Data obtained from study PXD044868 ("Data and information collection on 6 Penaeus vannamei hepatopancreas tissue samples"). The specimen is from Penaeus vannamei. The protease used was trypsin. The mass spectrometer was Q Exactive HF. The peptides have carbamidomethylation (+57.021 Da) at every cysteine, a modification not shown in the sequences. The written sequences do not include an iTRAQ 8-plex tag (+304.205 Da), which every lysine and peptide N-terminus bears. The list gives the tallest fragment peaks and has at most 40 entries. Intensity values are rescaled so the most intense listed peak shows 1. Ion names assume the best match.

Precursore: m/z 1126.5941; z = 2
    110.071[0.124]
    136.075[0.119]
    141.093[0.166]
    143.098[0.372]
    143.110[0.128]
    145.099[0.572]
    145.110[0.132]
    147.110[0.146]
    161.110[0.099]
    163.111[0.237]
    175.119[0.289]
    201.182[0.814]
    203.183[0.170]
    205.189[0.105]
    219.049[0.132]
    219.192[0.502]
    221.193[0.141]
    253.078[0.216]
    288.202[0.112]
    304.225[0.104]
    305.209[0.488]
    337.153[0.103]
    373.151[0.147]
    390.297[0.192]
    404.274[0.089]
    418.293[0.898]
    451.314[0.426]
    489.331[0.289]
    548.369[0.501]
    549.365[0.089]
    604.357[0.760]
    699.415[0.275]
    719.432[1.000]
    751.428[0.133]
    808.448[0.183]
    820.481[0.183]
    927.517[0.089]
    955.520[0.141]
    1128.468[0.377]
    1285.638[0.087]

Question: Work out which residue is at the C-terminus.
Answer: Lysine, written K.

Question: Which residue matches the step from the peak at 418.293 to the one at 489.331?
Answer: Peak-to-peak difference 71.038; matches alanine (A), residue mass 71.037.

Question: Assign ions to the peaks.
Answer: 451.314 is y1 +K; 719.432 is y4 +PGN; 820.481 is y5 +T; 418.293 is b1 +I; 489.331 is b2 +A; 604.357 is b3 +D; 751.428 is b4 +F; 808.448 is b5 +G; 955.520 is b6 +F; 1285.638 is b9 +SNE; 390.297 is a1; 927.517 is a6; 305.209 is cleaved tag

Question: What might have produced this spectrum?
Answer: IADFGFSNEFTPGNK
P(correct): 0.99

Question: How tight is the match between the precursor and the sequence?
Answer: By calculation the m/z is 1126.5940, which means an error of +0.1 ppm.

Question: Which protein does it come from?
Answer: non-specific serine/threonine protein kinase (C7M84_017236, A0A3R7M1P5), residues 125 to 139.

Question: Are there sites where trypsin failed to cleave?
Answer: Zero.